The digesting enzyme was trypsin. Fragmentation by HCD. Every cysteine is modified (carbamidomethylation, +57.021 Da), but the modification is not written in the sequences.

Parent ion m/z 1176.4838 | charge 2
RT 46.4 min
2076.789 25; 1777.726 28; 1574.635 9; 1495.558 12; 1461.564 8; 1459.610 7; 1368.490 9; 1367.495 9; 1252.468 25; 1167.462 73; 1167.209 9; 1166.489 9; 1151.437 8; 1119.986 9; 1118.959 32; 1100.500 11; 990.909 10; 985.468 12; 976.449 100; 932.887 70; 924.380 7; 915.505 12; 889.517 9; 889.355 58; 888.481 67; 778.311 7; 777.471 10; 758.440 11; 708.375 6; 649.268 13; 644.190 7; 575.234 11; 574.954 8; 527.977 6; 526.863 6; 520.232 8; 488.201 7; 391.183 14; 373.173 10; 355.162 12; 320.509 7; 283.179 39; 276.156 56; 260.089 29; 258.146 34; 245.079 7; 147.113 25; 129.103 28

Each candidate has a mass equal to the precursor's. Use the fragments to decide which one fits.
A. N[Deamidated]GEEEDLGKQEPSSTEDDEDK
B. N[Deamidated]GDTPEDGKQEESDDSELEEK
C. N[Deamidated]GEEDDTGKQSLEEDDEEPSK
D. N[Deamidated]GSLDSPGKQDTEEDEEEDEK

Option D.

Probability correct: 99%
Fragment ions: 129.103 [y1-H2O], 147.113 [y1], 245.079 [internal ED], 258.146 [y2-H2O], 260.089 [b3], 276.156 [y2], 283.179 [internal PGK], 355.162 [b4-H2O], 373.173 [b4], 391.183 [y3], 488.201 [b5], 520.232 [y4], 575.234 [b6], 649.268 [y5], 778.311 [y6], 889.355 [y15++], 924.380 [y16-NH3++], 932.887 [y16++], 985.468 [b10], 1100.500 [b11], 1118.959 [y20++], 1151.437 [y9], 1167.462 [prec-H2O++], 1252.468 [y10], 1367.495 [y11], 1368.490 [y11 isotope], 1459.610 [b14], 1495.558 [y12], 1574.635 [b15], 1777.726 [y15], 2076.789 [b19]